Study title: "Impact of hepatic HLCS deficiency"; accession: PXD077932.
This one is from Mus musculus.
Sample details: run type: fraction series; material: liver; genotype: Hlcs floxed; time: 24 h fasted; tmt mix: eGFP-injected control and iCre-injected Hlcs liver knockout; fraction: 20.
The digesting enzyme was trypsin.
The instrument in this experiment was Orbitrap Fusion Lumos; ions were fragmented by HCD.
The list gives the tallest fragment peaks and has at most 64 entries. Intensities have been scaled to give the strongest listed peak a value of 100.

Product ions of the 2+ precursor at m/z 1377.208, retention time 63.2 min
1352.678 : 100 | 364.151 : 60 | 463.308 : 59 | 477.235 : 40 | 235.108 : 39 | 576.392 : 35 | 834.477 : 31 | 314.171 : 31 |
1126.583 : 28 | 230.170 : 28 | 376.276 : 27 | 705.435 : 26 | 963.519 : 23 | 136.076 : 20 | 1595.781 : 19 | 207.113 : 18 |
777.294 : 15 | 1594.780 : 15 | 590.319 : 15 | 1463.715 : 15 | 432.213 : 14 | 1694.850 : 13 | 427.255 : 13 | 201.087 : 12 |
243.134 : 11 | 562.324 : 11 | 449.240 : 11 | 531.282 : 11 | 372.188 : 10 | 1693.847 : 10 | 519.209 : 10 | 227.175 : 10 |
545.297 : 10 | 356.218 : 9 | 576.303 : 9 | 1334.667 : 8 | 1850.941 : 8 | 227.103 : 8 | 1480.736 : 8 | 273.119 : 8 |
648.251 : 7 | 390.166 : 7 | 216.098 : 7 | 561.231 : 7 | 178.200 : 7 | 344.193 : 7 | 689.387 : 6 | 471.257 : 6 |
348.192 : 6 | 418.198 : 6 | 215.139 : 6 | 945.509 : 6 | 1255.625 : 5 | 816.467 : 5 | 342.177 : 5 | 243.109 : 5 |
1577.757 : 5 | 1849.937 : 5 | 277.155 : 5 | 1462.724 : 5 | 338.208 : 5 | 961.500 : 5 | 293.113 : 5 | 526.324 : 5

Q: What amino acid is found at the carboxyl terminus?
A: Lysine (K).

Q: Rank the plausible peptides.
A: YAELLVSQGVVNQPEYEEEISK[TMT6plex]
Match confidence: high, 99%

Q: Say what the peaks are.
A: Y immonium at 136.076, int. AE at 201.087, a2 at 207.113, int. EL-CO at 215.139, int. SQ at 216.098, int. PE at 227.103, int. LL at 227.175, cleaved tag at 230.170, b2 at 235.108, int. NQ at 243.109, int. EL at 243.134, int. SQG at 273.119, int. EY at 293.113, int. AEL at 314.171, int. ELL-H2O at 338.208, int. VNQ at 342.177, int. ELL at 356.218, b3 at 364.151, int. VSQG at 372.188, y1 at 376.276, int. PEY at 390.166, int. AELL at 427.255, a4 at 449.240, y2 at 463.308, b4 at 477.235, int. PEYE at 519.209, a5 at 562.324, y3 at 576.392, b5 at 590.319, int. PEYEE at 648.251, b6 at 689.387, y4 at 705.435, int. PEYEEE at 777.294, y5-H2O at 816.467, y5 at 834.477, y6-H2O at 945.509, b9 at 961.500, y6 at 963.519, y7 at 1126.583, y8 at 1255.625, y9-H2O at 1334.667, y9 at 1352.678, y10-H2O at 1462.724, y10-NH3 at 1463.715, y10 at 1480.736, y11-NH3 at 1577.757, y11 at 1594.780, y11 isotope at 1595.781, y12 at 1693.847, y12 isotope at 1694.850, y14 at 1849.937, y14 isotope at 1850.941